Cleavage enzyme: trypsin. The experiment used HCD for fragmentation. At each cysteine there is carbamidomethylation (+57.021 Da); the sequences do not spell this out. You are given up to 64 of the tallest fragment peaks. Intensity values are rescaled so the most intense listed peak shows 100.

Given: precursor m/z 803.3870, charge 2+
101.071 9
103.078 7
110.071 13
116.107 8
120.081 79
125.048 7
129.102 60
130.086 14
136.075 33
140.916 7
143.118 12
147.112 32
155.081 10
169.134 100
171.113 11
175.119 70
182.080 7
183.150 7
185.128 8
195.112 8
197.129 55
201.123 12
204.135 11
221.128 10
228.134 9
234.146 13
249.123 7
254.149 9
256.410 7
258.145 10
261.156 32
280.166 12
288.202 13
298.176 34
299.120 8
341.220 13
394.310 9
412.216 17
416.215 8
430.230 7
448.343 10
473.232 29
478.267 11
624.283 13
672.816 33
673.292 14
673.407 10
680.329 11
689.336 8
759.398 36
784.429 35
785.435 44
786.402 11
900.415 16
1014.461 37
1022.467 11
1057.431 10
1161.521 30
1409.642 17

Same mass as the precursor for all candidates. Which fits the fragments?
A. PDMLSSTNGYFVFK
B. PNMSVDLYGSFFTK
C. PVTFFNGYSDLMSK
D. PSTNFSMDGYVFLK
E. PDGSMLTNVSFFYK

C, PVTFFNGYSDLMSK. Matches (b and y ions) = 1 for A, 1 for B, 10 for C, 1 for D and 1 for E.

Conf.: 99%
Labelled peaks: 169.134 (a2); 120.081 (imm. F); 129.102 (y1-H2O); 197.129 (b2); 1014.461 (y9); 298.176 (b3); 136.075 (imm. Y); 147.112 (y1); 1161.521 (y10); 1409.642 (y12); 900.415 (y8); 130.086 (y1-NH3); 234.146 (y2); 280.166 (b3-H2O); 201.123 (internal VT); 680.329 (y6); 478.267 (y4); 221.128 (internal TF-CO); 689.336 (b6-NH3); 249.123 (internal TF)